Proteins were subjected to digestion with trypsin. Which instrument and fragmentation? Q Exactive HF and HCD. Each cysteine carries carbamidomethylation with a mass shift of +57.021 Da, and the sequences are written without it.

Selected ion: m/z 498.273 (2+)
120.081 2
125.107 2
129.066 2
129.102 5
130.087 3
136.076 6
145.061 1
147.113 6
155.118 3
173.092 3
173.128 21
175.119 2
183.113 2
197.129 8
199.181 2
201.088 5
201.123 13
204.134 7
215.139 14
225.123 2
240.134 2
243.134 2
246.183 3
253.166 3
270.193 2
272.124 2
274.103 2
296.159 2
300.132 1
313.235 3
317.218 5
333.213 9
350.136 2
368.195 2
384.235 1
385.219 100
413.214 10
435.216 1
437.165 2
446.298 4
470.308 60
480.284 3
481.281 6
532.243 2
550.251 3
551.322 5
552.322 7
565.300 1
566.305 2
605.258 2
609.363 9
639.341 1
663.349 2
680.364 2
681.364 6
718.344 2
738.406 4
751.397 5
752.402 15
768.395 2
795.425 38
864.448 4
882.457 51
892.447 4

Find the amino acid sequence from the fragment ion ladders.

Precursor m/z = 498.273, charge = 2+, neutral mass = 994.531 Da.

Start at 19.018 (water plus a proton) and follow the y series from the C-terminus:
y1 147.113: +128.095 = K
y2 246.183: +99.070 = V
y3 333.213: +87.030 = S
y4 446.298: +113.085 = L/I
y5 609.363: +163.065 = Y
y6 738.406: +129.043 = E
y7 795.425: +57.019 = G
y8 882.457: +87.032 = S
Beyond the last y ion, up to the whole peptide (MH+): 113.08 = L/I

b series (read from the N-terminus; start 1.007, a proton):
b2 201.123: +200.116 = a gap that fits L/I + S, or T + V (order open)
b 550.251: +349.128 = a gap that fits W + Y (order open)

Calculated mass 994.534 Da; matched peptide LSGEYLSVK. Telling L from I takes more than these masses.

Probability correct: 99%
Peaks accounted for:
y1-H2O	129.10
y1-NH3	130.09
immonium Y	136.08
y1	147.11
a2	173.13
b2-H2O	183.11
b2	201.12
y4-NH3 2+	215.14
b3-H2O	240.13
y2	246.18
int(SGE)	274.10
y3	333.21
int(GEY)	350.14
int(SGEY)	437.17
y4	446.30
b5-H2O	532.24
b5	550.25
y5	609.36
y6	738.41
y7	795.43
y8-H2O	864.45
y8	882.46